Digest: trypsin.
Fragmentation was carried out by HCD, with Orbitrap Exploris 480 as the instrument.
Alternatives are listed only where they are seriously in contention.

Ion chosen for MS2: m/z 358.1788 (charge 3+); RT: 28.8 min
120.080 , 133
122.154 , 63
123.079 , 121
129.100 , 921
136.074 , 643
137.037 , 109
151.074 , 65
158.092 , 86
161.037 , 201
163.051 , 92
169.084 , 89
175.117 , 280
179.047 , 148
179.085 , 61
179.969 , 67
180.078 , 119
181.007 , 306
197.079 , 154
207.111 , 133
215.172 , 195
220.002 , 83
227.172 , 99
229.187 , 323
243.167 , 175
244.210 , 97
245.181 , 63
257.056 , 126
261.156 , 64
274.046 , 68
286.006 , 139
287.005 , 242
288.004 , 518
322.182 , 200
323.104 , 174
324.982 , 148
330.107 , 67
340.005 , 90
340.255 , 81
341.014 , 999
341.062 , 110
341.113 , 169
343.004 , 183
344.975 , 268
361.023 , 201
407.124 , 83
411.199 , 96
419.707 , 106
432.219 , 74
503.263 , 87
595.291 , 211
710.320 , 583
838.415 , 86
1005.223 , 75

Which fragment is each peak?
| m/z | ion |
|---|---|
| 136.07 | imm. Y |
| 710.32 | y5 |
| 175.12 | y1 |
| 595.29 | y4 |
| 322.18 | y2 |
| 120.08 | imm. F |
| 207.11 | a2 |
| 419.71 | y6++ |
| 411.20 | y6-NH3++ |
| 838.42 | y6 |
| 158.09 | y1-NH3 |

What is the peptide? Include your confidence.
AYKDC[+57.0215]LFR (99%)

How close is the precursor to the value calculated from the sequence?
A theoretical m/z of 358.1797 puts the error at -2.4 ppm.

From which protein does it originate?
Leucine--tRNA ligase, cytoplasmic (At1g09620, F4I116), residues 810 to 817; the same sequence is also encoded elsewhere (other genes: 4).

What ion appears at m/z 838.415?
m/z: 838.415 | Ion: y6 | Description: the last 6 residues (KDCLFR), charge 1+